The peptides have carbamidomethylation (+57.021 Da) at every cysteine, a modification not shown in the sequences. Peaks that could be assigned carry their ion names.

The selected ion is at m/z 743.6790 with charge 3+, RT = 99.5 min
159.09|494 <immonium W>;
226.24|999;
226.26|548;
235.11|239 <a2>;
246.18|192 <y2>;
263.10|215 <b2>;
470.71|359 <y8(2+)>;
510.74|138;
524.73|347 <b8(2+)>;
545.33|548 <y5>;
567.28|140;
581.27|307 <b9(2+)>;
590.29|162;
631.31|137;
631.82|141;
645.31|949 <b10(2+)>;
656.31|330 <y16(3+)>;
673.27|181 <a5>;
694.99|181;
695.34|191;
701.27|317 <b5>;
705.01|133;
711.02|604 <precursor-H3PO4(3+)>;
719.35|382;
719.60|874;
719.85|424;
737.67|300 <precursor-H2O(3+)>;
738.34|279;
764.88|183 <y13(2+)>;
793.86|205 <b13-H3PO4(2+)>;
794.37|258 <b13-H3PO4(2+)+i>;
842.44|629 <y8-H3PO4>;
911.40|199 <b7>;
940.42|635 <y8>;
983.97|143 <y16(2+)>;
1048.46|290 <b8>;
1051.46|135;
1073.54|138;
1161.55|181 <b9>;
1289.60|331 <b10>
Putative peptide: FDWDHPLHLQPMS(+79.97)PTTVK
Estimated probability: 90%
Lower-ranked matches: n/a
PTMs: phosphorylation on S13; Formula: C99H146N25O30PS; Monoisotopic mass: 2228.0126 Da; Precursor error: +1.2 ppm; Bonds covered: 8 of 17; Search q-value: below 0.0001

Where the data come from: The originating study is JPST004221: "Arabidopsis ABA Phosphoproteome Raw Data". Species sampled: Arabidopsis thaliana. Recorded for this sample: strain: Col-0; genotype: wild type; material: shoot; treatment: abscisic acid (ABA); dose: 50 µM; time: 90 min; extract: phosphopeptide enrichment (HAMMOC). Cleavage enzyme: trypsin. Fragmentation was carried out by HCD, with Q Exactive as the instrument.